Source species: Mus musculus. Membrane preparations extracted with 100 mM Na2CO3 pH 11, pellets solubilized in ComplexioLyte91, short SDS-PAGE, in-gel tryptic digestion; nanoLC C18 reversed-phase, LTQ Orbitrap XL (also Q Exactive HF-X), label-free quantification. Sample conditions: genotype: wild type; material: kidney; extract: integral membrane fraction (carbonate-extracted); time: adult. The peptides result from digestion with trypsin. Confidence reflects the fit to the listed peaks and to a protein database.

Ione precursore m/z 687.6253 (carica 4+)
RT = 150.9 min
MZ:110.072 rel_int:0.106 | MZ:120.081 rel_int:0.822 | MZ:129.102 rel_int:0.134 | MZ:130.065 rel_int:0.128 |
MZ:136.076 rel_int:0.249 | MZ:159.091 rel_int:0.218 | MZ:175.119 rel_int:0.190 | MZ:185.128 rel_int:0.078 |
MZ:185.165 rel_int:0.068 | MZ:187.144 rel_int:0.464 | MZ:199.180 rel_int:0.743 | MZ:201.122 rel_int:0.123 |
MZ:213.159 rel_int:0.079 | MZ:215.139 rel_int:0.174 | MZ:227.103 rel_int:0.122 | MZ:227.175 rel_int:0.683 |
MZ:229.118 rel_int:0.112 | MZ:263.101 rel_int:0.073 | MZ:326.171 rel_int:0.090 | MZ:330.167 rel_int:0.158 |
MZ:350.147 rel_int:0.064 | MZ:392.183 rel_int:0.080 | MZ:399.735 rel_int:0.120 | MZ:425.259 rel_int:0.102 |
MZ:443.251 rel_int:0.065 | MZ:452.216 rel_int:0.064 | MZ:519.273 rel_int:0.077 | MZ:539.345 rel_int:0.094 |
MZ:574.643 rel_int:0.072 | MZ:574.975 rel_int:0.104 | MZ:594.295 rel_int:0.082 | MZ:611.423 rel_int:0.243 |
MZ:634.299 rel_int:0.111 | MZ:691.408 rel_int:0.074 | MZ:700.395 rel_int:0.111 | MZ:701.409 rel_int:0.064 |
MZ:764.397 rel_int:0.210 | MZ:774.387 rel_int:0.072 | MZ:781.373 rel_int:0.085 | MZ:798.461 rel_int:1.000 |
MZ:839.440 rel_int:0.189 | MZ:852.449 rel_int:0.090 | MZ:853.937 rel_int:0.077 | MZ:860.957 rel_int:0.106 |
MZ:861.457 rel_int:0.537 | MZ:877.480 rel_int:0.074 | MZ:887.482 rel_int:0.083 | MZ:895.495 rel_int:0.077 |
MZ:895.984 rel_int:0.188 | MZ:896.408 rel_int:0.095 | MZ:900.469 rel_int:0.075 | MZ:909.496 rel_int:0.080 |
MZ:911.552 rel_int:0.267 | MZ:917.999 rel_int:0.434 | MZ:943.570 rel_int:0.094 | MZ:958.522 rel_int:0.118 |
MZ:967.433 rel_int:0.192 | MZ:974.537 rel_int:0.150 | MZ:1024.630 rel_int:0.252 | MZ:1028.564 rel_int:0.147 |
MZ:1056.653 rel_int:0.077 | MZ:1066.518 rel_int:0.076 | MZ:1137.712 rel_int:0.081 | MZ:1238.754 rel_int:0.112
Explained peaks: y1 (175.119), y3 (425.259), y5 (701.409), y6 (798.461), y6^2 (399.735), y7 (911.552), y8 (1024.630), y9 (1137.712), y10 (1238.754), b2 (215.139), b3 (330.167), b4 (443.251), b6-H2O (774.387), a2 (187.144), int. LL-CO (199.180), int. ID-CO (201.122), int. LL (227.175), int. ID (229.118), int. FD (263.101), int. YW (350.147), int. DIY (392.183), immonium H (110.072), immonium F (120.081), immonium Y (136.076), immonium W (159.091)
Rank 1: TIDIYWLFDDGGLTLLIPYLLHR
Certainty: 99%
Mods: none; Theoretical neutral mass: 2746.4734 Da; Mass error: -0.5 ppm; Cleavages seen: 11 of 22; Source protein: Solute carrier family 12 member 3 (Slc12a3, P59158); Protein positions: 811-833; Organism: Mus musculus
Apparently also in the isolation window: VLEQSLTEVSGLIPEVLNAFPILLR, 4+, precursor 688.40. Ions: b2 (213.159), y5 (611.423), b8 (900.469), y8 (943.570), y9 (1056.653)